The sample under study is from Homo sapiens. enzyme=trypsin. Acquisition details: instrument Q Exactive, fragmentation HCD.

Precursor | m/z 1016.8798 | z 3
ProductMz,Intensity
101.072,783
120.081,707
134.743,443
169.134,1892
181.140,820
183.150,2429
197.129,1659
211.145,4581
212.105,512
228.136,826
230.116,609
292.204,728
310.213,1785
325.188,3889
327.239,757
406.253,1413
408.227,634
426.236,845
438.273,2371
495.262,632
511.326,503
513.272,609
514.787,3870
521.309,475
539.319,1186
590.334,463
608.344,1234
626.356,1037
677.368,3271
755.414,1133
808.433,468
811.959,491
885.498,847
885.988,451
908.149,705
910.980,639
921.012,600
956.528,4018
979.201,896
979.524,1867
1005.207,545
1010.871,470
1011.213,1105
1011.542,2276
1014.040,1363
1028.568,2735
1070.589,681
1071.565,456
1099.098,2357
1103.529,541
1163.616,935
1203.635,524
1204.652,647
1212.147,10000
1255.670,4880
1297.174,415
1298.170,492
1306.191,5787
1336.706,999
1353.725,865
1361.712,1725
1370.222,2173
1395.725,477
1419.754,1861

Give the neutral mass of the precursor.
3047.618 Da, i.e. (m/z − 1.00728) × 3.

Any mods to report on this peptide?
Yes, namely a heavy SILAC label on R26 and a heavy SILAC label on R30.

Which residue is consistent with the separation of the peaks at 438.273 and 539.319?
The residue matching the gap of 101.046 is threonine (T), residue mass 101.048.

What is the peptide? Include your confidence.
LPVQTSPEGLDAAFIGVPLDTGTSNR(+6)PGAR(+6) 0.99

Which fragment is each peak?
Q immonium 101.072 | F immonium 120.081 | internal-PV-CO 169.134 | y1 181.140 | a2 183.150 | internal-PV 197.129 | b2 211.145 | internal-QT-H2O 212.105 | internal-VQ 228.136 | internal-QT 230.116 | b3-H2O 292.204 | b3 310.213 | internal-PVQ 325.188 | y4 406.253 | internal-PVQT 426.236 | b4 438.273 | a5 511.326 | internal-PVQTS 513.272 | y10++ 514.787 | b5-H2O 521.309 | b5 539.319 | b6-H2O 608.344 | b6 626.356 | y13++ 677.368 | y15++ 755.414 | y16++ 811.959 | y17++ 885.498 | y18++ 921.012 | y19++ 956.528 | parent-H2O+++ 1010.871 | parent-NH3+++ 1011.213 | y10-NH3 1011.542 | y20++ 1014.040 | y10 1028.568 | y21++ 1070.589 | y22++ 1099.098 | y23++ 1163.616 | y24-NH3++ 1203.635 | y24++ 1212.147 | y25++ 1255.670 | y26-H2O++ 1297.174 | y26++ 1306.191 | y13-NH3 1336.706 | y13 1353.725 | b27-H2O++ 1361.712 | y27++ 1370.222 | y28++ 1419.754